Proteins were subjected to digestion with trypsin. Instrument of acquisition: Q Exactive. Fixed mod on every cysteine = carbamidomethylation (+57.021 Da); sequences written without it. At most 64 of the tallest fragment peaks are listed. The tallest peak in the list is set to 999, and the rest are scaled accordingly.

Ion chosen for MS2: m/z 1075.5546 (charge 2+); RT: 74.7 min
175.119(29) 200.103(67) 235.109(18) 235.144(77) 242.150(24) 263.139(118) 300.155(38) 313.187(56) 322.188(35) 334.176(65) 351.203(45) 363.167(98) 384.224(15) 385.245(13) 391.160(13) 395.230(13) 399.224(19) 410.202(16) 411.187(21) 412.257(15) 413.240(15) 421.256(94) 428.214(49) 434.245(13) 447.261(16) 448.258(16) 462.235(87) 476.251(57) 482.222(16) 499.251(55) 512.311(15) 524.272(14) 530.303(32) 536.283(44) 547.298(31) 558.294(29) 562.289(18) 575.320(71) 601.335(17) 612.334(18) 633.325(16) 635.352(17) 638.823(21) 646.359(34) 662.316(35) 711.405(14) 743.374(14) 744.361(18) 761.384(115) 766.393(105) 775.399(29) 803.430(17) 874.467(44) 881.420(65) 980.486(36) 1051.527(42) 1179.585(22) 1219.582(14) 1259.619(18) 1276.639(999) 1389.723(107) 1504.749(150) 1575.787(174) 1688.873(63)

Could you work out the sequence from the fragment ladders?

Precursor m/z 1075.5546 at 2+ works out to 2149.095 Da neutral mass.

y series, read from the C-terminus, starting from water plus a proton (19.018):
y1 175.119: +156.101 = R
y2 322.188: +147.069 = F
y3 421.256: +99.068 = V
y4 536.283: +115.027 = D
y5 635.352: +99.069 = V
y6 766.393: +131.041 = M
y7 881.420: +115.027 = D
y8 980.486: +99.066 = V
y9 1051.527: +71.041 = A
y10 1179.585: +128.058 = Q
y11 1276.639: +97.054 = P
y12 1389.723: +113.084 = L/I
y13 1504.749: +115.026 = D
y14 1575.787: +71.038 = A
y15 1688.873: +113.086 = L/I
Gap from the last y ion to MH+: 461.23 = residues not identified by this step

Start at 1.007 (a proton) and follow the b series from the N-terminus:
b2 263.139: +262.132 = possibly V + Y
b3 334.176: +71.037 = A
b4 462.235: +128.059 = Q
b5 575.320: +113.085 = L/I
b6 646.359: +71.039 = A
b7 761.384: +115.025 = D
b8 874.467: +113.083 = L/I

Together the steps give <gap 262.132>AQLADLPQAVDMVDVFR, with each open stretch written as its mass. L is written for L/I.

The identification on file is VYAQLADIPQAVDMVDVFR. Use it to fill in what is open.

The gap of 262.132 is VY, calculated 262.132.
Total: 2149.088 Da calculated, 2149.095 Da from the precursor.

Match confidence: near certain, 99%
What each peak is:
175.12 y1
200.10 int. AQ
235.11 int. YA
235.14 a2
242.15 int. QL
263.14 b2
300.16 int. LAD
313.19 int. AQL
322.19 y2
334.18 b3
363.17 int. YAQ
384.22 int. AQLA
413.24 int. LADI
421.26 y3
428.21 int. QLAD
434.25 a4
462.24 b4
476.25 int. YAQL
536.28 y4
558.29 b5-NH3
575.32 b5
635.35 y5
638.82 y11++
646.36 b6
743.37 b7-H2O
744.36 b7-NH3
761.38 b7
766.39 y6
874.47 b8
881.42 y7
980.49 y8
1051.53 y9
1179.59 y10
1259.62 y11-NH3
1276.64 y11
1389.72 y12
1504.75 y13
1575.79 y14
1688.87 y15